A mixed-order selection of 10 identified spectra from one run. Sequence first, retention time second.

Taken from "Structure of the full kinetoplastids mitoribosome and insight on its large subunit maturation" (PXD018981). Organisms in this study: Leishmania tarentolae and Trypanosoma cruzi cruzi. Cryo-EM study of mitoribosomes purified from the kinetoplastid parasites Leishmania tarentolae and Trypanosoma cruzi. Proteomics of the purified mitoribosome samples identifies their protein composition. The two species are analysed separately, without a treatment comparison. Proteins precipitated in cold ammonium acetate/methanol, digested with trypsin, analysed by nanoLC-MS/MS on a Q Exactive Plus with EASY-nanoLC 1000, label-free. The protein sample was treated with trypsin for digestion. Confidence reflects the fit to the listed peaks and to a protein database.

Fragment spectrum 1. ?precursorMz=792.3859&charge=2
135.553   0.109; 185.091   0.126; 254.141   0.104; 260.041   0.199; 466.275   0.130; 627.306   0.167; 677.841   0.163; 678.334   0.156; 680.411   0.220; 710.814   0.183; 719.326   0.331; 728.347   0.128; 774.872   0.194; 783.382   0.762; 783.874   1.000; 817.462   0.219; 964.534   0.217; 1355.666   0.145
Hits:
- QTTC[Carbamidomethyl]EFHTIYRK	99%
Labelled peaks: 466.275 [y3], 680.411 [y5], 817.462 [y6], 964.534 [y7], 627.306 [y9^2], 677.841 [y10^2], 728.347 [y11^2], 719.326 [b11^2], 710.814 [b11-NH3^2], 783.382 [parent-H2O^2], 783.874 [parent-NH3^2]
tR = 52.8 min

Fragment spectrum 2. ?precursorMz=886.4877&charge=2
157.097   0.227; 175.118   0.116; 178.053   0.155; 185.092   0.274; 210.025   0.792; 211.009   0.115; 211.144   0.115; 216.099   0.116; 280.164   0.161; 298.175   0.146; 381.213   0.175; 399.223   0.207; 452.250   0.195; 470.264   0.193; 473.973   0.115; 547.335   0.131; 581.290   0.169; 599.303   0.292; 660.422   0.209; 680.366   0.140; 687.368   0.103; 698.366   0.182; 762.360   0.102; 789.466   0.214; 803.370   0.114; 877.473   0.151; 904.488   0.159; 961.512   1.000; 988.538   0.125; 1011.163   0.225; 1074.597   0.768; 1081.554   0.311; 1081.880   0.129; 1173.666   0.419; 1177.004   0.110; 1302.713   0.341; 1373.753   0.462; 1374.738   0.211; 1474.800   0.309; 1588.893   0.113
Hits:
- SPLTAEVLGDELMKIR	99%
Labelled peaks: 175.118 [y1], 547.335 [y4], 660.422 [y5], 789.466 [y6], 904.488 [y7], 961.512 [y8], 1074.597 [y9], 1173.666 [y10], 1302.713 [y11], 1373.753 [y12], 687.368 [y12^2], 1474.800 [y13], 185.092 [b2], 298.175 [b3], 399.223 [b4], 470.264 [b5], 599.303 [b6], 698.366 [b7], 280.164 [b3-H2O], 381.213 [b4-H2O], 452.250 [b5-H2O], 581.290 [b6-H2O], 680.366 [b7-H2O], 157.097 [a2], 877.473 [parent-H2O^2], 211.144 [internal PL]
tR = 132.3 min

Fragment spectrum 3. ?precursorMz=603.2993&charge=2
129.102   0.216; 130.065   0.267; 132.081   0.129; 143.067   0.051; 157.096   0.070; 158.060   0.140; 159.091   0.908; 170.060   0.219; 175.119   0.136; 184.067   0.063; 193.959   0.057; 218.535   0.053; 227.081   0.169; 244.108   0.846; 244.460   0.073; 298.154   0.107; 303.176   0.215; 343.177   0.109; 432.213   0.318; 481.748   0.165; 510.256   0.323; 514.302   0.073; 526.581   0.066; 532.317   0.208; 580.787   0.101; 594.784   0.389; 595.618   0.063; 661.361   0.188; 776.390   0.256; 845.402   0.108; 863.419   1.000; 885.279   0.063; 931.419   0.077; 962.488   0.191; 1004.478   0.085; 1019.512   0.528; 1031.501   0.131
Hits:
- WGVSDETKGAR	99%
Labelled peaks: 175.119 [y1], 303.176 [y3], 532.317 [y5], 661.361 [y6], 776.390 [y7], 863.419 [y8], 432.213 [y8^2], 962.488 [y9], 481.748 [y9^2], 1019.512 [y10], 510.256 [y10^2], 244.108 [b2], 343.177 [b3], 514.302 [y5-H2O], 845.402 [y8-H2O], 594.784 [parent-NH3^2], 129.102 [internal GV-CO], 157.096 [internal GV], 159.091 [immonium W]
tR = 52.2 min

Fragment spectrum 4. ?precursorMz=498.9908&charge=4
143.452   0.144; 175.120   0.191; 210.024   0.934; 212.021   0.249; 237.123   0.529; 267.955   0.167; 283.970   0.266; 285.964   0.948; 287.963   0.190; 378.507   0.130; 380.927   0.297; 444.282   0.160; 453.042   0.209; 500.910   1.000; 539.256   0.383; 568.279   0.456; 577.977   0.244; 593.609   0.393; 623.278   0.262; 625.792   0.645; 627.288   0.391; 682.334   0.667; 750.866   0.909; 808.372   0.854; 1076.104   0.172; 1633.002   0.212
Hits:
- LTYDHLDQLRDWMMR	99%
Labelled peaks: 175.120 [y1], 623.278 [y4], 568.279 [y8^2], 625.792 [y9^2], 682.334 [y10^2], 750.866 [y11^2], 500.910 [y11^3], 808.372 [y12^2], 539.256 [y12^3], 593.609 [y13^3], 627.288 [y14^3]
tR = 130.6 min

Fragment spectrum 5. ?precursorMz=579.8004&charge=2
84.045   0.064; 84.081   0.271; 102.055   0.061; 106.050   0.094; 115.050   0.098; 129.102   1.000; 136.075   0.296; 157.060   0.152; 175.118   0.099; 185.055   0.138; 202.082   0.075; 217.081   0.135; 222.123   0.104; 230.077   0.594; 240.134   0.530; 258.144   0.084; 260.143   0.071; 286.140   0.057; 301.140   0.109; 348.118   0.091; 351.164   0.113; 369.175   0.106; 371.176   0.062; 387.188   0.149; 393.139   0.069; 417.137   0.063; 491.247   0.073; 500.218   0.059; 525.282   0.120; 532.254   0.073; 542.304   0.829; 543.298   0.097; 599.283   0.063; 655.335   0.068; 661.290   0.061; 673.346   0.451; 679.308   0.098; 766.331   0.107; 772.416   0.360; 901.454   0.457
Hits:
- EKEVMPGVNR	99%
Labelled peaks: 175.118 [y1], 542.304 [y5], 673.346 [y6], 772.416 [y7], 901.454 [y8], 258.144 [b2], 387.188 [b3], 525.282 [y5-NH3], 240.134 [b2-H2O], 369.175 [b3-H2O], 599.283 [b5-H2O], 102.055 [a1], 84.045 [immonium E-H2O], 84.081 [immonium K-NH3]
tR = 43.7 min

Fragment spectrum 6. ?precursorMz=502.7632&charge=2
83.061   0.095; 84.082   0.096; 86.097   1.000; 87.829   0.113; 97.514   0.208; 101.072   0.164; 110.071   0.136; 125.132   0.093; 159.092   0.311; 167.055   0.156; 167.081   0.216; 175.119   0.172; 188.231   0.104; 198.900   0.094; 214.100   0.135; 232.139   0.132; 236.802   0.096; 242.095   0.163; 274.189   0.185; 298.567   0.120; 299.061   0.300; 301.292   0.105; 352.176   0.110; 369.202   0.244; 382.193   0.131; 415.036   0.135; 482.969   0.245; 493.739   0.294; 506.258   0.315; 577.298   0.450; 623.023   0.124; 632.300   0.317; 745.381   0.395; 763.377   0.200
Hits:
- GALWAHHGR	99%
Labelled peaks: 175.119 [y1], 232.139 [y2], 369.202 [y3], 506.258 [y4], 577.298 [y5], 763.377 [y6], 382.193 [y6^2], 352.176 [y3-NH3], 101.072 [a2], 86.097 [immonium L/I], 110.071 [immonium H], 159.092 [immonium W]
tR = 38.7 min

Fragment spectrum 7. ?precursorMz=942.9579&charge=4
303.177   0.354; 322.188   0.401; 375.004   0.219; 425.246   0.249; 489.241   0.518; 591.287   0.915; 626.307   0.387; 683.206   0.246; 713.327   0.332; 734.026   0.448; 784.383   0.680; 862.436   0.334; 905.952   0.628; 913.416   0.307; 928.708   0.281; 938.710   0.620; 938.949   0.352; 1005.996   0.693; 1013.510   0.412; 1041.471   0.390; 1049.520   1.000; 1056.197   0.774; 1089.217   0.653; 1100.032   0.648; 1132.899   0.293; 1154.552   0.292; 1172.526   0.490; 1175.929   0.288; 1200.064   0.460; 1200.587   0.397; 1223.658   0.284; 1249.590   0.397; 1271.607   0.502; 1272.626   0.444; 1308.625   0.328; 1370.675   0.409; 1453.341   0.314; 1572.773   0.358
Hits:
- GGEEMVEGVRGAVVAETSEASGVKDVALQEASHGEQR	99%
Labelled peaks: 303.177 [y2], 489.241 [y4], 626.307 [y5], 713.327 [y6], 784.383 [y7], 913.416 [y8], 1041.471 [y9], 1154.552 [y10], 862.436 [y16^2], 905.952 [y17^2], 1005.996 [y19^2], 1049.520 [y20^2], 1100.032 [y21^2], 1200.064 [y23^2], 1249.590 [y24^2], 1056.197 [y31^3], 1089.217 [y32^3], 1132.899 [y33^3], 1175.929 [y34^3], 928.708 [y36^4], 1172.526 [b12], 1271.607 [b13], 1370.675 [b14], 1272.626 [b26^2], 938.710 [parent-NH3^4]
tR = 128.2 min

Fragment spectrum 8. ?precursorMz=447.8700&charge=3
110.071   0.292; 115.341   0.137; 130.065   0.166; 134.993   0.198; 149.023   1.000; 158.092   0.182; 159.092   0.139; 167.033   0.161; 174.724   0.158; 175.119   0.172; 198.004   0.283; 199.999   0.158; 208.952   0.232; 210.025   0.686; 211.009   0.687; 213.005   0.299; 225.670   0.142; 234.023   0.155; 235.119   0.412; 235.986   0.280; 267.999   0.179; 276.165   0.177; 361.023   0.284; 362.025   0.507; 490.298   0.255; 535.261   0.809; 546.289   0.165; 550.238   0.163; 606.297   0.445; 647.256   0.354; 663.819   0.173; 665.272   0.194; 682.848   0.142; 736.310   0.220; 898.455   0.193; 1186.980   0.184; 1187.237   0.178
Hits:
- HPWEDAASSWR	99%
Labelled peaks: 175.119 [y1], 535.261 [y4], 606.297 [y5], 235.119 [b2], 550.238 [b4], 665.272 [b5], 736.310 [b6], 158.092 [y1-NH3], 647.256 [b5-H2O], 110.071 [immonium H], 159.092 [immonium W]
tR = 84.6 min

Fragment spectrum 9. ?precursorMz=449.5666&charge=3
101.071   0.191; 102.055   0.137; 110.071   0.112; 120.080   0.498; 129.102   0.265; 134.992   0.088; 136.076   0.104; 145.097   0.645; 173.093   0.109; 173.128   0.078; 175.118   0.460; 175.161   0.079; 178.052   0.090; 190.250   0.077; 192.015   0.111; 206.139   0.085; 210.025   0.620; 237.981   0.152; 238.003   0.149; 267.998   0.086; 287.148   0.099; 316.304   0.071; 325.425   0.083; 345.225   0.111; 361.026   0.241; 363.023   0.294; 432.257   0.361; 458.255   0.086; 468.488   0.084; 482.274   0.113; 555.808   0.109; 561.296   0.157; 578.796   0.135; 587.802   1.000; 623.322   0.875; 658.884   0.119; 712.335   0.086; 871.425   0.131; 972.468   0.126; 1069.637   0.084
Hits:
- TAFRFYESAVR	99%
Labelled peaks: 175.118 [y1], 345.225 [y3], 432.257 [y4], 561.296 [y5], 871.425 [y7], 587.802 [y9^2], 173.093 [b2], 623.322 [b5], 578.796 [y9-H2O^2], 458.255 [b4-H2O], 145.097 [a2], 102.055 [immonium E], 120.080 [immonium F], 136.076 [immonium Y]
tR = 88.5 min

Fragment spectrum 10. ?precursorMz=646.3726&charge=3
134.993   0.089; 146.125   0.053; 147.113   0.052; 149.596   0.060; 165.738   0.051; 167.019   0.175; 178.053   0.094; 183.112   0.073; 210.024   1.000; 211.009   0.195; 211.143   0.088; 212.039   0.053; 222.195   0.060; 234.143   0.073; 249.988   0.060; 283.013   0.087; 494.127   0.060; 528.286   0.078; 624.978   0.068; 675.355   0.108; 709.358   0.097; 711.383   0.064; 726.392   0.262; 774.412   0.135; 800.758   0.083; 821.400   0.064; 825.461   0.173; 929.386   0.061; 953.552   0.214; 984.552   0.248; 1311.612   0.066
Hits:
- QVVRQDVKPLVFFFSK	99%
Labelled peaks: 147.113 [y1], 234.143 [y2], 528.286 [y4], 675.355 [y5], 774.412 [y6], 984.552 [y8], 726.392 [b6], 825.461 [b7], 953.552 [b8], 709.358 [b6-NH3]
tR = 123.0 min